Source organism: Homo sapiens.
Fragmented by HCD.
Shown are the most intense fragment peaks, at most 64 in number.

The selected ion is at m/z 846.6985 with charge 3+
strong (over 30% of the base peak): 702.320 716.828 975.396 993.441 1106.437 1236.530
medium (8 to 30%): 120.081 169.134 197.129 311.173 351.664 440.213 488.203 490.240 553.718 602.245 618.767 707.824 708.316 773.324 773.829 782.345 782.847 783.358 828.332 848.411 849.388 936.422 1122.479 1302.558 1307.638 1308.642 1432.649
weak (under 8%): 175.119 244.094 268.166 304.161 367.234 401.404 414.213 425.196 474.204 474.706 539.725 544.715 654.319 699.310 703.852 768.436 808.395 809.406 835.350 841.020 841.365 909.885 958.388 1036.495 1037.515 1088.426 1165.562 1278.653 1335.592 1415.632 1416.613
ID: GGSHSESWFMPVNEGSFPDWER
Estimated confidence: confident
Modified residues: none
Monoisotopic mass: 2537.0706 Da
Precursor mass error: +1.2 ppm
Bond coverage: 13 of 21
Protein match: BMP/retinoic acid-inducible neural-specific protein 2 (BRINP2, Q9C0B6)
Precursor neutral mass: 2537.074 Da
Residues whose order the peaks leave open: G1-W8, P18-D19
Fragment ions:
1106.437  b10
716.828  y12^2
702.320  y5
993.441  y8
975.396  b9
1236.530  y10
1432.649  y12
849.388  y6
773.829  y13-NH3^2
1122.479  y9
708.316  y12-NH3^2
936.422  y7
773.324  b14^2
440.213  int PVNE
782.847  y13^2 isotope
602.245  b11^2
490.240  y3
782.345  y13^2
311.173  int PVN
553.718  b10^2
828.332  b8
120.081  Imm-F
169.134  int PV-CO
1302.558  b12
488.203  b9^2
351.664  y5^2
707.824  y12-H2O^2
618.767  y10^2
197.129  int PV
1088.426  b10-H2O
909.885  b17-H2O^2
304.161  y2
841.020  precursor-NH3^3
1415.632  y12-NH3
544.715  b10-H2O^2
1335.592  y11
244.094  int NE
175.119  y1
425.196  y6^2